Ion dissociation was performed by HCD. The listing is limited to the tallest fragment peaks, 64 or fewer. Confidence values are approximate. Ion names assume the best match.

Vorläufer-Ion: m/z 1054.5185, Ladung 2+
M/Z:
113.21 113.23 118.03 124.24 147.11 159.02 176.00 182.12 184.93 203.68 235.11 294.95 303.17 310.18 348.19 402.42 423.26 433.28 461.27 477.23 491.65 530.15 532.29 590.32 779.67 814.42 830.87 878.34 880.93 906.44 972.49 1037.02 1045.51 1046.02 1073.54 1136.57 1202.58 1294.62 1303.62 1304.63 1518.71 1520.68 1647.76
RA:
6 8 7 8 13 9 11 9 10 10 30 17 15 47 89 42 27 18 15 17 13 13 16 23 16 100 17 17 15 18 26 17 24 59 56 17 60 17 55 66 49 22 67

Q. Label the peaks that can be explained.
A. 147.11 is y1+ +K; 310.18 is y2+ +Y; 423.26 is y3+ +L; 814.42 is y6+ +PYM; 972.49 is y8+ +GT; 1073.54 is y9+ +T; 1202.58 is y10+ +E; 1303.62 is y11+ +T; 1518.71 is y13+ +SQ; 1647.76 is y14+ +E; 880.93 is y15++ +I; 235.11 is b2+ +YA; 348.19 is b3+ +I; 461.27 is b4+ +I; 590.32 is b5+ +E; 1294.62 is b12+; 1045.51 is parent-H2O++; 1046.02 is parent-NH3++; 1304.63 is y11+ iso1

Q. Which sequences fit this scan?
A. YAIIESQTETGTPYMLYK
Match confidence: almost certain, 99%
Could also be: -